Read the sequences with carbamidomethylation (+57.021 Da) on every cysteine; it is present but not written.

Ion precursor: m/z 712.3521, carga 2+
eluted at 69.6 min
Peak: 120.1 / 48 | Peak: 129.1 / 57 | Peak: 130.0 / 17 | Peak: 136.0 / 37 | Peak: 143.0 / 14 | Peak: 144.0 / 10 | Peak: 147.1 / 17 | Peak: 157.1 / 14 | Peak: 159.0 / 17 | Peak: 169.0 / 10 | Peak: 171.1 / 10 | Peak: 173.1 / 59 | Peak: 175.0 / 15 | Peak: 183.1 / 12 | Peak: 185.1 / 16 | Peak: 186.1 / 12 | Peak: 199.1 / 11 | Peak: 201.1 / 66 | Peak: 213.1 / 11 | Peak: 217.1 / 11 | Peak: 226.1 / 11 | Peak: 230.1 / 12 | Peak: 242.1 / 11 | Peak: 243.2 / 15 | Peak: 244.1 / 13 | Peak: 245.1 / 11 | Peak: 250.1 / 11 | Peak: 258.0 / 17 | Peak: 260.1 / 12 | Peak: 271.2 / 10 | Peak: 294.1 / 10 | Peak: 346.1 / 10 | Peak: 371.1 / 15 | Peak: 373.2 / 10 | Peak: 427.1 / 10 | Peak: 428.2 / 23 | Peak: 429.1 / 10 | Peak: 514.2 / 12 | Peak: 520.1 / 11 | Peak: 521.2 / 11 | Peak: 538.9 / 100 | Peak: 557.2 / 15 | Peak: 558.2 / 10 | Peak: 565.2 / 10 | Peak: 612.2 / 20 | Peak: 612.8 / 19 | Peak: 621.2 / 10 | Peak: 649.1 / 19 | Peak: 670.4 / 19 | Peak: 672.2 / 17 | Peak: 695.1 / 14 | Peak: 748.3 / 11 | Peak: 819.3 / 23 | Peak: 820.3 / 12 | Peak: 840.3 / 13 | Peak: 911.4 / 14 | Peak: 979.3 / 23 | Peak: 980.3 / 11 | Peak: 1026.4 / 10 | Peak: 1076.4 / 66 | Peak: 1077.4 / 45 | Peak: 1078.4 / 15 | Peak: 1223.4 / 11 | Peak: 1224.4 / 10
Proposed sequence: TVFPCFDEPALK (confident, 99%)
Modifications: only the fixed ones
Calculated mass: 1422.6853 Da
Mass error: +3.0 ppm
Cleavages seen: 9 of 11
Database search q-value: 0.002
Precursor neutral mass: 1422.690 Da
Residues whose order the peaks leave open: T1-V2, P9-A10
Fragment annotation: 120.1 -> F immonium | 129.1 -> y1-H2O | 147.1 -> y1 | 173.1 -> a2 | 183.1 -> b2-H2O | 201.1 -> b2 | 242.1 -> y2-H2O | 260.1 -> y2 | 427.1 -> b4-H2O | 428.2 -> y4 | 538.9 -> y9^2 | 557.2 -> y5 | 612.2 -> y10^2 | 672.2 -> y6 | 819.3 -> y7 | 820.3 -> y7 iso1 | 979.3 -> y8 | 980.3 -> y8 iso1 | 1076.4 -> y9 | 1077.4 -> y9 iso1 | 1223.4 -> y10 | 1224.4 -> y10 iso1

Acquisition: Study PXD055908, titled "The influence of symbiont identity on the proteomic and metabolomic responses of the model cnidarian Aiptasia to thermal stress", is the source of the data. Sample species: Exaiptasia diaphana. The digesting enzyme was trypsin. The peptide ions were fragmented by HCD; the mass spectrometer was Orbitrap Fusion Lumos. Fragment tolerance: 0.5 m/z.